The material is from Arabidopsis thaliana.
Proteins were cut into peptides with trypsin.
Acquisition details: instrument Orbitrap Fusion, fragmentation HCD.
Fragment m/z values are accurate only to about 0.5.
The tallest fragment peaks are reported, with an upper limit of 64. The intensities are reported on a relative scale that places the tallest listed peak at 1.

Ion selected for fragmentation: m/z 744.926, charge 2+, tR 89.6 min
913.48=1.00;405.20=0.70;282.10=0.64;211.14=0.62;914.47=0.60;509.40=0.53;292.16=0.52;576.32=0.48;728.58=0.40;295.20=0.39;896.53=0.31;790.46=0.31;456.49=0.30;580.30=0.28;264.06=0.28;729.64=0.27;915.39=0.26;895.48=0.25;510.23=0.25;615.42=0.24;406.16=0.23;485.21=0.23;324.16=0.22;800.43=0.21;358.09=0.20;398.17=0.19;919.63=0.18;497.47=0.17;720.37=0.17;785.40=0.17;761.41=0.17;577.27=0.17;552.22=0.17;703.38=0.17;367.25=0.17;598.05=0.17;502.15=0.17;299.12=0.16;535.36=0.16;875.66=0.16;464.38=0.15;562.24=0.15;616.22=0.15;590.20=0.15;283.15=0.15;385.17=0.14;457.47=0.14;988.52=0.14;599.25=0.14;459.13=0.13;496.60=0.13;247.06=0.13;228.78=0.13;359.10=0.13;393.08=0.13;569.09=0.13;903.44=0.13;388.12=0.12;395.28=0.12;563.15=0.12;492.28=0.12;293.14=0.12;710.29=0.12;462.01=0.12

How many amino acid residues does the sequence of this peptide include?
13 residues.

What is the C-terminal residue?
Tyrosine [Y].

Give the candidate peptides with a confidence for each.
#1 QYIPLLGQPIALY, 0.99

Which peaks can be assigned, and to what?
mz,ion
264.06,a2
292.16,b2
295.20,y2
388.12,b3-NH3
405.20,b3
406.16,b3 M+1
485.21,b4-NH3
502.15,b4
576.32,y5
577.27,y5 M+1
615.42,b5
728.58,b6
761.41,y7
785.40,b7
895.48,b8-H2O
896.53,b8-NH3
913.48,b8
914.47,b8 M+1

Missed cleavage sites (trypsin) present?
None.

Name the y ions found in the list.
y2, y5 and y7.

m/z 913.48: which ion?
Peak m/z 913.48 -> b8: the first 8 residues (QYIPLLGQ), charge 1+.

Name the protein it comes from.
2-C-methyl-D-erythritol 4-phosphate cytidylyltransferase, chloroplastic (ISPD, P69834), residues 99 to 111 (shared; other genes: 4).